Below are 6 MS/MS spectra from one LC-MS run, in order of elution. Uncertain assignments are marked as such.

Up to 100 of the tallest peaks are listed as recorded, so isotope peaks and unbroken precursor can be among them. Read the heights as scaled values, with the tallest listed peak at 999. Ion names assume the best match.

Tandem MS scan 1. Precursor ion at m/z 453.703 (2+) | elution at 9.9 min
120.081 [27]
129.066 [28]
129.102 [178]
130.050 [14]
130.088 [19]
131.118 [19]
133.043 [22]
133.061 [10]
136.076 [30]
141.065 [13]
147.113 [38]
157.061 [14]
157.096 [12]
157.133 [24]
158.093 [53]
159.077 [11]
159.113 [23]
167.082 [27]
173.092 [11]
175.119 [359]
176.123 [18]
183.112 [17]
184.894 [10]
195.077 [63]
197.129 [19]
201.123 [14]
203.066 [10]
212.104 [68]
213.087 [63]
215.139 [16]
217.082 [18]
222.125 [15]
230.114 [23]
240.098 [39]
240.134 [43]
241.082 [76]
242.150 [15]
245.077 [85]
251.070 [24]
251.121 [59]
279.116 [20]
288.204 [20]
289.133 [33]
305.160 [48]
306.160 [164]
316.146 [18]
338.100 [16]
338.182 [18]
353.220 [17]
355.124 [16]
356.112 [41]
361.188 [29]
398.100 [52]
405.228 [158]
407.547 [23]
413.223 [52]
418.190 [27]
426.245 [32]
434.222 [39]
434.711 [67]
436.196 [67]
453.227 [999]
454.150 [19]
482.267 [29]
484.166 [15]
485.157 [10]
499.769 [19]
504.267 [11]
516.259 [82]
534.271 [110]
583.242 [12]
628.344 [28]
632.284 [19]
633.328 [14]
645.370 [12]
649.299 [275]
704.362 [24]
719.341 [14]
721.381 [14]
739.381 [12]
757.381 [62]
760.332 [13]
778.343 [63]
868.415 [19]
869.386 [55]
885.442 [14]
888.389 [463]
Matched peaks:
158.09  y1-NH3
175.12  y1
176.12  y1 M+1
230.11  a2
240.10  b2-H2O
241.08  b2-NH3
289.13  y2-NH3
306.16  y2
316.15  y5-H2O²⁺
355.12  b3-H2O
356.11  b3-NH3
405.23  y3
484.17  b4-H2O
485.16  b4-NH3
516.26  y4-H2O
534.27  y4
583.24  b5-H2O
649.30  y5
760.33  y6-H2O
778.34  y6
What it could be:
1. QEDEVMR [99%]

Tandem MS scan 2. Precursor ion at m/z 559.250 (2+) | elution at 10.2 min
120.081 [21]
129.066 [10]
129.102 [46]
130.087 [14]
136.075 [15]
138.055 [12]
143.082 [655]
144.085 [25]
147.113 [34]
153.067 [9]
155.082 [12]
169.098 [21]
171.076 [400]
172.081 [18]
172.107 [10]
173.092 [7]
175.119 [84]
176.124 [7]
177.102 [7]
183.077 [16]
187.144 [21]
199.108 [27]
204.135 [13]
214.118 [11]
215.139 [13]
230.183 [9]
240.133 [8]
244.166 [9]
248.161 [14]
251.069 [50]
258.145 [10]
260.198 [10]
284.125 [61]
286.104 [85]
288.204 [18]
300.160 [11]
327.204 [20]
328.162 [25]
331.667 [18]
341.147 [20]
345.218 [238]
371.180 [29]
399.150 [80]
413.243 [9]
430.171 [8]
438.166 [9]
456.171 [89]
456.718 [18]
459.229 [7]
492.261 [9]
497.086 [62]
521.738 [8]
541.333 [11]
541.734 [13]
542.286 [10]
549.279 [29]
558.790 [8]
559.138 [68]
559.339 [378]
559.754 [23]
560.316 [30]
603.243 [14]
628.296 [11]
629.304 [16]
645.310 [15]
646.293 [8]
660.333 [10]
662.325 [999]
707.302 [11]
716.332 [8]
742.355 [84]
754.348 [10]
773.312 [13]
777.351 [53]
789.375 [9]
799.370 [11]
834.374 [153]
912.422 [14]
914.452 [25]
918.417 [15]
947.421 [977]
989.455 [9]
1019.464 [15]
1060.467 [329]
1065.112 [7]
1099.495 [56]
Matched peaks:
129.10  y1-H2O
130.09  y1-NH3
136.08  imm. Y
147.11  y1
248.16  y2
331.67  y5²⁺
341.15  b4
438.17  b5-H2O
456.17  b5
662.33  y5
777.35  y6
What it could be:
1. EGGPDHNYTK [60%]
2. EGPGDHNYTK [30%]
The peaks leave doubt about the order of one residue pair.

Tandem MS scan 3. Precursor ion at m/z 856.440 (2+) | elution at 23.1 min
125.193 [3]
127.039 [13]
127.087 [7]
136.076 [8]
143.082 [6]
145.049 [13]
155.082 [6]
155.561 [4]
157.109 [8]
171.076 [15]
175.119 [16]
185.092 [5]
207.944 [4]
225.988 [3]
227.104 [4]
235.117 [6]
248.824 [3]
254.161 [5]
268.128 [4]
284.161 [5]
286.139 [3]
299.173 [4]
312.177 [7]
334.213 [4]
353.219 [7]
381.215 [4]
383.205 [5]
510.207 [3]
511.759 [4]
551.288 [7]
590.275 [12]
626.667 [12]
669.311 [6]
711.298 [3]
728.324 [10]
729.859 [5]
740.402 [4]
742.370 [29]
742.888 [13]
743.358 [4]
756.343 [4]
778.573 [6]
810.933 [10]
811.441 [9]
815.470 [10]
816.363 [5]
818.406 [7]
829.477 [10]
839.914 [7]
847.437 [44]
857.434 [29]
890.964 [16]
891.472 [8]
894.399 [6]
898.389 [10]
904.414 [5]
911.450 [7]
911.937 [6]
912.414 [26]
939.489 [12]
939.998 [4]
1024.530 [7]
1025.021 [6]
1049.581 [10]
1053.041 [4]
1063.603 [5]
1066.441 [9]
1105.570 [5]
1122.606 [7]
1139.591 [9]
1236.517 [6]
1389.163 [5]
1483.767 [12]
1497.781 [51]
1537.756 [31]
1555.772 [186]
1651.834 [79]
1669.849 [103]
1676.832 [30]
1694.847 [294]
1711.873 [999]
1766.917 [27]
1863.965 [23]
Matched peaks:
157.11  y1-H2O
175.12  y1
254.16  b2
383.21  b3
590.28  y5
729.86  y12²⁺
740.40  b6
816.36  y7
847.44  precursor-H2O²⁺
1105.57  b9-NH3
1122.61  b9
1537.76  b13
1555.77  y13
1711.87  precursor
What it could be:
1. RPEMLLRPESC[Carbamidomethyl]PAR [60%]

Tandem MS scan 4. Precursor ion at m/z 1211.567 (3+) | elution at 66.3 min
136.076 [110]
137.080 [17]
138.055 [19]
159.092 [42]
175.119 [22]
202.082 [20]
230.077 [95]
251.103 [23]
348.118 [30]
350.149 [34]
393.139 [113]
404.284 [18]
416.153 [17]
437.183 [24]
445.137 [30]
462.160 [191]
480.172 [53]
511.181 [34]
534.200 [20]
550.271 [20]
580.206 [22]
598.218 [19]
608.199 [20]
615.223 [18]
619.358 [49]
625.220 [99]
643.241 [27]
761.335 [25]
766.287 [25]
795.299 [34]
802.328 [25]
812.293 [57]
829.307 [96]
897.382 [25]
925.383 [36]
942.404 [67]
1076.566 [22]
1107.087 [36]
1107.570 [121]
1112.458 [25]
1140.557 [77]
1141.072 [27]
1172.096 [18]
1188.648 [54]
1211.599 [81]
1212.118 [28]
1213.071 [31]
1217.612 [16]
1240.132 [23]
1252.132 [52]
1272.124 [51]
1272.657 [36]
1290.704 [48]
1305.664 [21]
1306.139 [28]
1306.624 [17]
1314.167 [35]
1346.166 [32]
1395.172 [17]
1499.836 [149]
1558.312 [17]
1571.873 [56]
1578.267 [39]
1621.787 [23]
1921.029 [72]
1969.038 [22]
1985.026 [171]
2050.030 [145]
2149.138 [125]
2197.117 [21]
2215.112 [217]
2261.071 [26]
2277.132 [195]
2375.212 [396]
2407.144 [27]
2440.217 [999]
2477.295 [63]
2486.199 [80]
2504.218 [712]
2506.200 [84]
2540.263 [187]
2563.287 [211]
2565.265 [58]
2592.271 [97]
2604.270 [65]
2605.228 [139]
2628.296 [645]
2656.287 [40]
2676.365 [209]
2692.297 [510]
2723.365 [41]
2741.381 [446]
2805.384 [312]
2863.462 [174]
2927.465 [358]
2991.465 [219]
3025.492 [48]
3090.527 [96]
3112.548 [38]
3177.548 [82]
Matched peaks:
136.08  imm. Y
137.08  imm. Y M+1
159.09  imm. W
175.12  y1
202.08  a2
230.08  b2
393.14  b3
462.16  b4-H2O
480.17  b4
619.36  y5
625.22  b5-H2O
643.24  b5
812.29  b6-NH3
829.31  b6
925.38  b7-NH3
942.40  b7
1112.46  b9-H2O
1188.65  y10
1252.13  y22²⁺
1272.66  y11-NH3
1346.17  y24²⁺
1499.84  y13
1985.03  y18-CH4SO
2277.13  y20
2486.20  y22-NH3
2540.26  y23-CH4SO
2604.27  y23
What it could be:
1. NDYSYWLSTPEPMPM[Oxidation]SM[Oxidation]APITGENIRPFISR [40%]
2. NDYSYWLSTPEPM[Oxidation]PMSM[Oxidation]APITGENIRPFISR [30%]
3. NDYSYWLSTPEPM[Oxidation]PM[Oxidation]SMAPITGENIRPFISR [20%]
Same sequence; the site is what is uncertain.

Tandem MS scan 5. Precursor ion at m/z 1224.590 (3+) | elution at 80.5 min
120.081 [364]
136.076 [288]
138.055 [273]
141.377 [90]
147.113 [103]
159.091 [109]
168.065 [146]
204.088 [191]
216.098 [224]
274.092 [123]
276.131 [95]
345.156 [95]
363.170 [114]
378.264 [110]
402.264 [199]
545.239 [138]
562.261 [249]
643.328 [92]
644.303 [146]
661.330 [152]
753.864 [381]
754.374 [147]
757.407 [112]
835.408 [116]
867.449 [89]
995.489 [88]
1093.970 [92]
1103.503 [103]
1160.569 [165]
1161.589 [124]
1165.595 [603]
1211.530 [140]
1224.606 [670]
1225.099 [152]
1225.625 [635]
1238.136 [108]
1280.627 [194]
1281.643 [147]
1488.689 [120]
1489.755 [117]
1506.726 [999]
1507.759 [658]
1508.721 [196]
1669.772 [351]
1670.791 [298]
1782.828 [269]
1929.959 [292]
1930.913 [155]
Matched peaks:
120.08  imm. F
136.08  imm. Y
147.11  y1
216.10  b2
345.16  b3-H2O
363.17  b3
545.24  b5-NH3
562.26  b5
643.33  b6-H2O
644.30  b6-NH3
661.33  b6
753.86  y13²⁺
835.41  y14²⁺
867.45  y7
995.49  y8
1165.60  y10
1280.63  y11
1488.69  y13-H2O
1506.73  y13
1669.77  y14
1929.96  y16
What it could be:
1. NTFQAVLASSDSSSYAIFLYPEDGLQFHTTFSK [90%]

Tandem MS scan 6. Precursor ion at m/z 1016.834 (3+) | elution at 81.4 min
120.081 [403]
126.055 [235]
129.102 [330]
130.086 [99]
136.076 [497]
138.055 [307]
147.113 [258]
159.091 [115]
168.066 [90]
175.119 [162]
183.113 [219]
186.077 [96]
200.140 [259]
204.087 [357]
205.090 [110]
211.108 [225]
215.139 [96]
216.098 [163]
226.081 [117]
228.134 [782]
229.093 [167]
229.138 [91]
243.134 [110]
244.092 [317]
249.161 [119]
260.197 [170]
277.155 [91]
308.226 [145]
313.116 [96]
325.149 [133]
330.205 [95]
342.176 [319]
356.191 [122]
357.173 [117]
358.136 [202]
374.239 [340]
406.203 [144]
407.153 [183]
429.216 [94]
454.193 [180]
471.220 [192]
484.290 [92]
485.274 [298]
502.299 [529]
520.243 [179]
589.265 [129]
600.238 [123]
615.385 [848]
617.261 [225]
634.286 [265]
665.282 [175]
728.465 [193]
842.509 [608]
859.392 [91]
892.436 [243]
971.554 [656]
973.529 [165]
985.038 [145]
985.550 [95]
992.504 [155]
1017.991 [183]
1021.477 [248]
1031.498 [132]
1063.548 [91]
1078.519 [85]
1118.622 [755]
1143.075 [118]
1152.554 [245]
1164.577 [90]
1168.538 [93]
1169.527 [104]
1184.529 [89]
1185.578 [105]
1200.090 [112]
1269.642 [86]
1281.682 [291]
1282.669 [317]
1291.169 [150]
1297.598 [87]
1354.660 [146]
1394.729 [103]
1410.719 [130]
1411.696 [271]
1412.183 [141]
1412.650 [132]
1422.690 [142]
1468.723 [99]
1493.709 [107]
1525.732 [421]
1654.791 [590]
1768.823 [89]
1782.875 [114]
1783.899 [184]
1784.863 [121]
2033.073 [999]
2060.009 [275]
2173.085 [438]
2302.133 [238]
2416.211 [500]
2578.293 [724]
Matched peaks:
120.08  imm. F
129.10  y1-H2O
130.09  y1-NH3
136.08  imm. Y
147.11  y1
200.14  a2
211.11  b2-NH3
215.14  internal LE-CO
216.10  internal NE-CO
226.08  internal NE-H2O
228.13  b2
229.09  internal NN
229.14  b2 M+1
243.13  internal LE
244.09  internal NE
249.16  internal YL-CO
260.20  y2
277.16  internal YL
325.15  b3-NH3
342.18  b3
356.19  internal IQN
358.14  internal NNE
374.24  y3
407.15  internal NEY
454.19  b4-NH3
471.22  b4
484.29  y4-H2O
485.27  y4-NH3
502.30  y4
520.24  internal NEYL
615.39  y5
617.26  b5-NH3
634.29  b5
728.47  y6
842.51  y7
859.39  b7-NH3
971.55  y8
1078.52  y17-NH3²⁺
1118.62  y9
1281.68  y10
1410.72  y11
1525.73  y12
1654.79  y13
1782.88  y14
2060.01  y16
2173.09  y17
2302.13  y18
2578.29  y20
What it could be:
1. LNNEYLELNYKEDEYFENIIQNLK [99%]

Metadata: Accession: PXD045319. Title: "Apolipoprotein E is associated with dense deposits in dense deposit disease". Sample organism: Homo sapiens. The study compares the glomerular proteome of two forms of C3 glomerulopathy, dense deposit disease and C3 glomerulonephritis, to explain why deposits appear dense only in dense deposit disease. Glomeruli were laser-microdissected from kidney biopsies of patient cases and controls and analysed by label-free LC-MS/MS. FFPE kidney sections; glomeruli laser-microdissected, heat-extracted in Tris/zwittergent, reduced (TCEP), alkylated, trypsin/LysC digested; nanoLC C18 80-min gradient, DDA on Orbitrap Exploris 480 or Q Exactive HF. Proteolytic enzyme: trypsin.